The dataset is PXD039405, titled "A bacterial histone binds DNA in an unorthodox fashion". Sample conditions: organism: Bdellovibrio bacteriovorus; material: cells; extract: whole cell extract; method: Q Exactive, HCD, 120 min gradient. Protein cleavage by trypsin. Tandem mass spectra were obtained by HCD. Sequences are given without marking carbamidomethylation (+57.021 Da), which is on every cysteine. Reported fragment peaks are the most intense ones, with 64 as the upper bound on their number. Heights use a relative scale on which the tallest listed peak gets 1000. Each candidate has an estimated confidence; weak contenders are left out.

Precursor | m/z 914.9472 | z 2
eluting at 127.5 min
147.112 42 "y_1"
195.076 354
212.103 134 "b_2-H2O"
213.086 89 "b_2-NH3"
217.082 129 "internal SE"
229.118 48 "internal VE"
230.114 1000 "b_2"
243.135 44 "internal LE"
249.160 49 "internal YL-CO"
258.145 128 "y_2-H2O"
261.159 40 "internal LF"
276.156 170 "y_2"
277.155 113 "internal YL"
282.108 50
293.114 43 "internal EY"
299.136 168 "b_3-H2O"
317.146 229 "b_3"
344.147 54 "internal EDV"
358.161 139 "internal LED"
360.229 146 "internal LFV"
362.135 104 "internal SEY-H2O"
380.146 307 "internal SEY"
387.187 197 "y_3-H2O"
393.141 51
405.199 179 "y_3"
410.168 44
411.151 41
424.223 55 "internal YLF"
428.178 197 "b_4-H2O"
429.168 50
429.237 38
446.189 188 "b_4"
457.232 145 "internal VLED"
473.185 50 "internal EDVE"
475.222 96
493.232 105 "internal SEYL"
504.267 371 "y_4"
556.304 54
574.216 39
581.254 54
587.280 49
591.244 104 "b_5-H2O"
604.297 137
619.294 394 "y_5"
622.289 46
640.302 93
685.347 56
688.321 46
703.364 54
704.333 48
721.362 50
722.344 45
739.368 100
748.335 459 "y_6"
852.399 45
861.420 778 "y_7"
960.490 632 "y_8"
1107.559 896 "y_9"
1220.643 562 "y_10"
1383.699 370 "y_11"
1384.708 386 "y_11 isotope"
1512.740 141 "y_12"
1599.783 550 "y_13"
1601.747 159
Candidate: TQSEYLFVLEDVEEK
Certainty: 99%
Precursor error: +1.1 ppm
Backbone bonds with an ion: 13 of 14
Order not fixed by the main ion series: T1-Q2